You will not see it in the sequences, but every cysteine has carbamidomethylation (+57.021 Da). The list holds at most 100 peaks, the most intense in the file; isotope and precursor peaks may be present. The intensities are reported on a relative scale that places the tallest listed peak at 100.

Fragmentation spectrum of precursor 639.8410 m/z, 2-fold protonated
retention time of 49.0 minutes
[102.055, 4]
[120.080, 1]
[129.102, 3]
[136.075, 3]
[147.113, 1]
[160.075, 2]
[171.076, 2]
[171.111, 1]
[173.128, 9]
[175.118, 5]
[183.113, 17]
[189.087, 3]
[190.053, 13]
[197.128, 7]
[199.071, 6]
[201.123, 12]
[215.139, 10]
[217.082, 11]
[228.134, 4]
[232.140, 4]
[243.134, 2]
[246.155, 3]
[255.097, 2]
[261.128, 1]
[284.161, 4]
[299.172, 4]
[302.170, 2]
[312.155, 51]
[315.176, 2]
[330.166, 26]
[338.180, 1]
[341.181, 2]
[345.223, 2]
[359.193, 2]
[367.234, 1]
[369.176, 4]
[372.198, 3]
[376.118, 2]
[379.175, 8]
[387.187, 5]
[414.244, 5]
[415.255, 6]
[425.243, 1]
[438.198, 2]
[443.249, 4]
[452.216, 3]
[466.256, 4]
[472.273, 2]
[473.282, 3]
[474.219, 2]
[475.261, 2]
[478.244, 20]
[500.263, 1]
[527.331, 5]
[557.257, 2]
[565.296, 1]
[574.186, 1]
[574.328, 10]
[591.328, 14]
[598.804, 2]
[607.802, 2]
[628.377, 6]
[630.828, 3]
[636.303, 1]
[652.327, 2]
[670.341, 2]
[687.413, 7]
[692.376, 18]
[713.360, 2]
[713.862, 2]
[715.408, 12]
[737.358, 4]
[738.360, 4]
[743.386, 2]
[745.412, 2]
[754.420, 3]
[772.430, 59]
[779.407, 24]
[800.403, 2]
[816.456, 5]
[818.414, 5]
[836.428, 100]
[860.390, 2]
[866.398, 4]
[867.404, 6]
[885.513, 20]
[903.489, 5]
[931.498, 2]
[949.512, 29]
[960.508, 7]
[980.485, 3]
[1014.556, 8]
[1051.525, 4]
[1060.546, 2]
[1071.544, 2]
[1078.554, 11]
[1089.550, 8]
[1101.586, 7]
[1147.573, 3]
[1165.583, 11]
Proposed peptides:
* ISEIGSTIVM[Oxidation]GR: 99%
Modifications: oxidation on M10 | Monoisotopic mass: 1277.6649 Da | Intensity explained: 78% | Cleavages seen: 11 of 11 | Taxon: Pisum sativum | Order taken from the database: none
Identified fragments: 175.118 [y1], 232.140 [y2], 379.175 [y3], 478.244 [y4], 591.328 [y5], 692.376 [y6], 779.407 [y7], 836.428 [y8], 949.512 [y9], 475.261 [y9^2+], 1078.554 [y10], 1165.583 [y11], 201.123 [b2], 330.166 [b3], 443.249 [b4], 315.176 [y3-64], 414.244 [y4-64], 527.331 [y5-64], 628.377 [y6-64], 338.180 [y6-17^2+], 715.408 [y7-64], 772.430 [y8-64], 818.414 [y8-18], 885.513 [y9-64], 931.498 [y9-18], 466.256 [y9-18^2+], 1014.556 [y10-64], 1060.546 [y10-18], 1101.586 [y11-64], 1147.573 [y11-18], 183.113 [b2-18], 312.155 [b3-18], 425.243 [b4-18], 670.341 [b7-18], 173.128 [a2], 302.170 [a3], 415.255 [a4], 630.828 [prec-18^2+], 171.076 [ST-18 internal], 171.111 [IG internal], 189.087 [ST internal], 197.128 [TI-18 internal], 199.071 [SE-18 internal], 215.139 [TI internal], 217.082 [SE internal], 243.134 [EI internal], 359.193 [IGST internal], 387.187 [SEIG internal], 102.055 [imm(E)]

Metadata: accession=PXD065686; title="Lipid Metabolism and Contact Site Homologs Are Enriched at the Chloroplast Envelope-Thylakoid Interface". This one is from Lathyrus oleraceus. The sample: material: chloroplast membrane fraction; extract: sucrose gradient membrane fraction, in-gel tryptic digest. Proteins were digested with trypsin. Instrument = Orbitrap Eclipse.